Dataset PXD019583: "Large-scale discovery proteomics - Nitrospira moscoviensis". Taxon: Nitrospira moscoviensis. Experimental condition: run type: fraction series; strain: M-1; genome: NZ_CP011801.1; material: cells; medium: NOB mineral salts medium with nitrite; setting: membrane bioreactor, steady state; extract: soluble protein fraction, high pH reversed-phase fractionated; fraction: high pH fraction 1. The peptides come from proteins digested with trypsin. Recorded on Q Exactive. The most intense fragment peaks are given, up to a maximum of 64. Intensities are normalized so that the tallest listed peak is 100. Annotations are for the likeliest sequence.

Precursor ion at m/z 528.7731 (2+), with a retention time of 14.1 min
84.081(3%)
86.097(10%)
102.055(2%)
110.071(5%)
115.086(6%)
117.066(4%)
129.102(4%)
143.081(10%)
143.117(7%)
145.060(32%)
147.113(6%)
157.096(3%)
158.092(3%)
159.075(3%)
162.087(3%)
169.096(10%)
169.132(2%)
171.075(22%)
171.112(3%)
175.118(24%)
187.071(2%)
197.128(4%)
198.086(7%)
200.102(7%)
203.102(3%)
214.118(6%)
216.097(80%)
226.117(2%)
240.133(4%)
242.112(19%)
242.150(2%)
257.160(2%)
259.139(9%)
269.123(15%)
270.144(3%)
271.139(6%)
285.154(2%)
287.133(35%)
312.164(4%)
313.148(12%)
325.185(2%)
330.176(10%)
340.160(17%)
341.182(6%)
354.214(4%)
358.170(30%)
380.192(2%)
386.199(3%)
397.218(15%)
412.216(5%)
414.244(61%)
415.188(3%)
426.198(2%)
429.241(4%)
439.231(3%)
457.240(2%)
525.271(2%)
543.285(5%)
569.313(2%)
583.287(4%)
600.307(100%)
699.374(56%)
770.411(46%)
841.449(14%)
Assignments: y1 = 175.118 | y4 = 414.244 | y5 = 543.285 | y6 = 600.307 | y7 = 699.374 | y8 = 770.411 | y9 = 841.449 | b2 = 145.060 | b3 = 216.097 | b4 = 287.133 | b5 = 358.170 | b6 = 457.240 | y1-NH3 = 158.092 | y4-NH3 = 397.218 | y5-H2O = 525.271 | y7-H2O^2 = 341.182 | b3-H2O = 198.086 | b4-H2O = 269.123 | b5-H2O = 340.160 | b6-H2O = 439.231 | a2 = 117.066 | a4 = 259.139 | a5 = 330.176 | a6 = 429.241 | int AA-CO = 115.086 | int VG-CO = 129.102 | int AA = 143.081 | int AV-CO = 143.117 | int VG = 157.096 | int GE-CO = 159.075 | int PA = 169.096 | int AV = 171.112 | int GE = 187.071 | int GAA = 200.102 | int AAA = 214.118 | int PAA = 240.133 | int AAV = 242.150 | int GAAA = 271.139 | imm. E = 102.055
Candidate peptides:
#1 SGAAAVGEPAAR | 99%
Modified residues: none | Theoretical neutral mass: 1055.5360 Da | Precursor error: -4.1 ppm | Intensity explained: 84% | Cleavages seen: 8 of 11 | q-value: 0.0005 | Order not fixed by the main ion series: S1-G2, P9-A11